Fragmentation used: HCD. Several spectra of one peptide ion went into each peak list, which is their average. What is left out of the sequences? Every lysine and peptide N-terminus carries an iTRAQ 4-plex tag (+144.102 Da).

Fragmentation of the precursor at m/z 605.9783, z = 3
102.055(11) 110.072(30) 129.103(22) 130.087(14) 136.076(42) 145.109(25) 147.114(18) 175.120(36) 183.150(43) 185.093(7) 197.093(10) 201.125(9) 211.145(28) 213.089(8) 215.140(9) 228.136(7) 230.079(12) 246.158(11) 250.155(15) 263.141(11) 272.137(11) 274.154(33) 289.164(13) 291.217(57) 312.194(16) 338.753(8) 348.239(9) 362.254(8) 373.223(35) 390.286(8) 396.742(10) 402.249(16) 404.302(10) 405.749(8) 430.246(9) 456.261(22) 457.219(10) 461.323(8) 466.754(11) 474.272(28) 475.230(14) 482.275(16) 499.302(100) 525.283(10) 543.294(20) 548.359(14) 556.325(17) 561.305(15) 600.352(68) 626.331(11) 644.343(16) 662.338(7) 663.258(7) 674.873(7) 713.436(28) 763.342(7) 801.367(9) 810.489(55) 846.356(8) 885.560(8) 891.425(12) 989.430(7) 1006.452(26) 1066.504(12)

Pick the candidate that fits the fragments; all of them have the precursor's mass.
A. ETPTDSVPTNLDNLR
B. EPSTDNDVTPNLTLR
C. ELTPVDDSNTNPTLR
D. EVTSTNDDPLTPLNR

Answer D: EVTSTNDDPLTPLNR. Ion matches (b and y): 3 for A, 3 for B, 3 for C and 15 for D.

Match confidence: almost certain
Assigned peaks:
102.055 → immonium E
145.109 → whole tag
175.120 → y1
183.150 → int PL-CO
185.093 → int DP-CO
201.125 → int VT
211.145 → int PL
213.089 → int DP
215.140 → int LT
228.136 → int LN
230.079 → int ND
246.158 → a1
250.155 → y4(2+)
272.137 → y2-NH3
274.154 → b1
289.164 → y2
312.194 → int PLT
373.223 → b2
396.742 → y7-H2O(2+)
402.249 → y3
405.749 → y7(2+)
456.261 → b3-H2O
474.272 → b3
482.275 → y4-NH3
499.302 → y4
543.294 → b4-H2O
561.305 → b4
600.352 → y5
644.343 → b5-H2O
713.436 → y6
810.489 → y7
891.425 → b7
989.430 → b8-NH3
1006.452 → b8